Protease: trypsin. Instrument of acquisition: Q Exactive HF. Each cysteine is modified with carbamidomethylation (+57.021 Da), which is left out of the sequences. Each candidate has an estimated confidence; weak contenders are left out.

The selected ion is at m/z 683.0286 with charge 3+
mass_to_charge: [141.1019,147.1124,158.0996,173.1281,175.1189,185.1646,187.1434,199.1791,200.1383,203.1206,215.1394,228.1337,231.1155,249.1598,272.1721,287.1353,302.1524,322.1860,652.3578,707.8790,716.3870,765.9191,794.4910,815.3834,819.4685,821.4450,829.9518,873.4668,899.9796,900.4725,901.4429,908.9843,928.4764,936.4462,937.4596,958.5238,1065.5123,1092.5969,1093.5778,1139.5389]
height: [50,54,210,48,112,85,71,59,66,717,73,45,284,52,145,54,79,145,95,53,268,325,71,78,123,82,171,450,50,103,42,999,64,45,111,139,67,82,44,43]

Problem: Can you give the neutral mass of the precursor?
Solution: 2046.064 Da, where the mass equals 3 times (m/z − 1.00728).

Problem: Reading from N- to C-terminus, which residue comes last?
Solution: R = arginine.

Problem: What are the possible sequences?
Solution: MVASQVQQVQVLREEFR
P(correct): 99%

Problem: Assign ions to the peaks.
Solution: 908.9843 is y15^2; 203.1206 is a2; 873.4668 is y14^2; 765.9191 is y12^2; 231.1155 is b2; 716.3870 is y11^2; 829.9518 is y13^2; 322.1860 is y2; 958.5238 is y16^2; 175.1189 is y1; 900.4725 is y15-NH3^2; 652.3578 is y10^2; 302.1524 is b3; 200.1383 is internal-QV-CO; 928.4764 is b16-NH3^2; 287.1353 is internal-ASQ; 707.8790 is y11-NH3^2; 899.9796 is y15-H2O^2; 228.1337 is internal-QV

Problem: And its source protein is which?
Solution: Microtubule-actin cross-linking factor 1 (A0A7M7Q4I4), residues 5180 to 5196.

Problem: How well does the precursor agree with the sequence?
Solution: Error in ppm: -2.0 (calculated m/z 683.0300).